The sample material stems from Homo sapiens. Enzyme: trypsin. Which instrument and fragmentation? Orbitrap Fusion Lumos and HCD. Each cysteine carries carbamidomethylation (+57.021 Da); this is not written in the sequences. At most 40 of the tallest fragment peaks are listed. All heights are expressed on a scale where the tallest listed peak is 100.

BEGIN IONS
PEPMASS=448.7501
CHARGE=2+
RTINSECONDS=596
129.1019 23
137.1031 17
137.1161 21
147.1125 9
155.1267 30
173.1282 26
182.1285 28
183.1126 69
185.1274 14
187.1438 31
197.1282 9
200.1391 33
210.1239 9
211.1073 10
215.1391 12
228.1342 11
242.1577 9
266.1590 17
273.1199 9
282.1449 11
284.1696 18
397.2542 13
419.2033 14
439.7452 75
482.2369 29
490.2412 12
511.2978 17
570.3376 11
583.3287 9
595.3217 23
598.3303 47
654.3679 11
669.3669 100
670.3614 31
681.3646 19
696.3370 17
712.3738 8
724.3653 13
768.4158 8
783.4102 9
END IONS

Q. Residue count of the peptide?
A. Its length is 8 residues.

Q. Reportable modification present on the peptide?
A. Yes. To be listed: a heavy SILAC label on K8.

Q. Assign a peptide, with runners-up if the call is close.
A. QVASNLEK(+8)
Confidence in the match: 0.99

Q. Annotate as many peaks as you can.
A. 155.1267 is y1 | 284.1696 is y2 | 397.2542 is y3 | 511.2978 is y4 | 598.3303 is y5 | 669.3669 is y6 | 228.1342 is b2 | 137.1161 is y1-H2O | 266.1590 is y2-H2O | 210.1239 is b2-H2O | 211.1073 is b2-NH3 | 282.1449 is b3-NH3 | 482.2369 is b5-H2O | 595.3217 is b6-H2O | 724.3653 is b7-H2O | 200.1391 is a2 | 439.7452 is parent-H2O++ | 273.1199 is ASN internal

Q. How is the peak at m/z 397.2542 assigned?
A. The ion observed at m/z 397.2542 is y3. It represents the last 3 residues (LEK), charge 1+.

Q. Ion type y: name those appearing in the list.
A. y1, y2, y3, y4, y5 and y6.